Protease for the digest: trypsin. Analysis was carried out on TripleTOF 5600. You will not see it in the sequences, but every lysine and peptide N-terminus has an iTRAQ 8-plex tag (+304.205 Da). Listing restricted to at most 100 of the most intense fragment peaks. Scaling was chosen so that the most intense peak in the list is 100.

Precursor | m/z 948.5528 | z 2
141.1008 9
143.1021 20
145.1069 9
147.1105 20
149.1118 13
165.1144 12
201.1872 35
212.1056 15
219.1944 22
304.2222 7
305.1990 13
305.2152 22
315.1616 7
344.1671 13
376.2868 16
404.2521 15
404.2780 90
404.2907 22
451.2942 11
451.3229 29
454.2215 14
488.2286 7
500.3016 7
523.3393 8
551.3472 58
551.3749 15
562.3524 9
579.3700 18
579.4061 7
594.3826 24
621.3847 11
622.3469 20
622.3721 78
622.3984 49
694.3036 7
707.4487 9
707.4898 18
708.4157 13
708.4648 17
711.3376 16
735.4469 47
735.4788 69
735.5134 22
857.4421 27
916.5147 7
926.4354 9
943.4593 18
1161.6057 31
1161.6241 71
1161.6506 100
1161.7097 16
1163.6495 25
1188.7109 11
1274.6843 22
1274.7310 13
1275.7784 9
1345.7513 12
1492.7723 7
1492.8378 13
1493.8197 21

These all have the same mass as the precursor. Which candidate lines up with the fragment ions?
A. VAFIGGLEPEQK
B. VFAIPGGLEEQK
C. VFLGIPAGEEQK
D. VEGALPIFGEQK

B, peptide VFAIPGGLEEQK. The number of matched b and y ions is 10 for A, 12 for B, 8 for C and 6 for D.

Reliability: almost certain, 99%
Annotated peaks: 212.11: internal PGG, 305.22: whole tag, 376.29: a1, 404.28: b1, 451.32: y1, 523.34: a2, 551.35: b2, 562.35: y2-NH3, 579.37: y2, 594.38: a3, 622.40: b3, 708.42: y3, 735.48: b4, 1161.65: y8, 1188.71: b9, 1274.73: y9, 1345.75: y10, 1492.84: y11, 1493.82: y11 iso1